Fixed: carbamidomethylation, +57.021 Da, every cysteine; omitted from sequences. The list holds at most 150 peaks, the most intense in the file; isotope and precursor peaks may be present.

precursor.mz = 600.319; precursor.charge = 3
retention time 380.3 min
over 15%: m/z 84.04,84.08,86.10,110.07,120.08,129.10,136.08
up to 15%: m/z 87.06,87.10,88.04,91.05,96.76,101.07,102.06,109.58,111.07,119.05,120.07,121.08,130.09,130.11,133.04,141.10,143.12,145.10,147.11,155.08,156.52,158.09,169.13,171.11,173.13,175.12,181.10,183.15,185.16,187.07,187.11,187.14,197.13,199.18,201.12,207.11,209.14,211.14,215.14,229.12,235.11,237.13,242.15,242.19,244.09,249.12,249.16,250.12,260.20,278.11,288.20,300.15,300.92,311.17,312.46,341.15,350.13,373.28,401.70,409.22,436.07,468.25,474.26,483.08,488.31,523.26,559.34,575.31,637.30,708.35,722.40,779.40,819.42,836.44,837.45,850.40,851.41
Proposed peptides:
- IKVEYCGINYADILK, very strong
Modifications: only the fixed ones
Formula: C82H131N19O24S
Intensity explained: 59%
Backbone bonds with an ion: 9 of 14
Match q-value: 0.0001
Fragment annotation: 84.04 imm(E-18) | 84.08 imm(K-17) | 86.10 imm(L/I) | 87.06 imm(N) | 87.10 imm(L/I) M+1 | 88.04 imm(D) | 102.06 imm(E) | 129.10 y1-18 | 130.09 y1-17 | 130.11 y1-18 M+1 | 133.04 imm(C(cam)) | 136.08 imm(Y) | 147.11 y1 | 187.14 y3^2+ | 242.19 b2 | 260.20 y2 | 300.15 int. ADI | 350.13 int. YAD | 373.28 y3 | 488.31 y4 | 559.34 y5 | 722.40 y6 | 779.40 y13^2+ | 819.42 y7-17 | 836.44 y7 | 837.45 y7 M+1 | 850.40 b7 | 851.41 b7 M+1

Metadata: The origin of the sample is Trichoplax sp. H2. Sample details: material: whole animals. Digest: trypsin. MS2 spectra: HCD, acquired on Q Exactive.